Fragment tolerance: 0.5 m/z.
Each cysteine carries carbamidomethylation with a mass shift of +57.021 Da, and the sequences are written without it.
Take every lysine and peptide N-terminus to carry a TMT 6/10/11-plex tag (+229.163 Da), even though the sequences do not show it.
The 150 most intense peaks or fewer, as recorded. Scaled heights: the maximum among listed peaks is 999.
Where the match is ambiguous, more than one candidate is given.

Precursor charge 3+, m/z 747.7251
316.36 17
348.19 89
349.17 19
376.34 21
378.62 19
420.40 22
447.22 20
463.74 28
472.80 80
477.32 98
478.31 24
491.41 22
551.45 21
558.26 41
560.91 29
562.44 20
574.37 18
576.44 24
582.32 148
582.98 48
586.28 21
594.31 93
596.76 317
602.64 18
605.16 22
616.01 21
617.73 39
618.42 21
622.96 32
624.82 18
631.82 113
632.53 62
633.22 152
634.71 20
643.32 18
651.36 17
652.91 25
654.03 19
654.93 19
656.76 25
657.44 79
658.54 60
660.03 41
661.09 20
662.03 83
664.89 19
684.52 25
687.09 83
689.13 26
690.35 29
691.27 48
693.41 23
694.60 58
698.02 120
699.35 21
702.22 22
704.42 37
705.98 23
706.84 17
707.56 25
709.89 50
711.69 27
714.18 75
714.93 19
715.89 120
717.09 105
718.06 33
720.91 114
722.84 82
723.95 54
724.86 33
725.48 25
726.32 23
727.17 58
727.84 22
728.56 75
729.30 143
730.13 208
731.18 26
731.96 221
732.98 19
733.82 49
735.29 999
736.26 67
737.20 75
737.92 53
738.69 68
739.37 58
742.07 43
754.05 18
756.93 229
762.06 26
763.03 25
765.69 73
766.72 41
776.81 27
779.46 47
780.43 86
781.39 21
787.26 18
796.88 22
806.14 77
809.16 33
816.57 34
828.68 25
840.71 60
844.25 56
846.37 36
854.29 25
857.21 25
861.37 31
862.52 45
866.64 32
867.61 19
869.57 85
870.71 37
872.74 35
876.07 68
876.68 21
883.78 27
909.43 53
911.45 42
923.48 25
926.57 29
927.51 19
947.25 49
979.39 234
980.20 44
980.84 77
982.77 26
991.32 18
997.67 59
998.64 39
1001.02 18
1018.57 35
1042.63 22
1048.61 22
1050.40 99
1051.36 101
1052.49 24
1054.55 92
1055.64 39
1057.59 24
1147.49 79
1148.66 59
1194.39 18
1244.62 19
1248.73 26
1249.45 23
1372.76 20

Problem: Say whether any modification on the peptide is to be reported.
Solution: No, none.

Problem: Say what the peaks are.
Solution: 558.26 -> b3, 594.31 -> y12 2+, 596.76 -> b10 2+, 631.82 -> b11 2+, 633.22 -> y7, 657.44 -> b4, 687.09 -> y15 2+, 735.29 -> y16-NH3 2+, 869.57 -> b6, 870.71 -> b6 isotope, 926.57 -> b7, 927.51 -> b7 isotope, 979.39 -> y10, 980.20 -> y10 isotope, 997.67 -> b8, 998.64 -> b8 isotope, 1050.40 -> y11, 1054.55 -> b9, 1055.64 -> b9 isotope

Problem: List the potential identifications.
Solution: TQVVVIGAGHAGCEAAAASSR 99%

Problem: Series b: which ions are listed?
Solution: b3, b4, b6, b7, b8, b9, b10 and b11.

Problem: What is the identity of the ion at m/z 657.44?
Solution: m/z 657.44 is due to b4, that is, the first 4 residues (TQVV), charge 1+.

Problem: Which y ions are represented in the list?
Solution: y7, y10, y11, y12 and y15.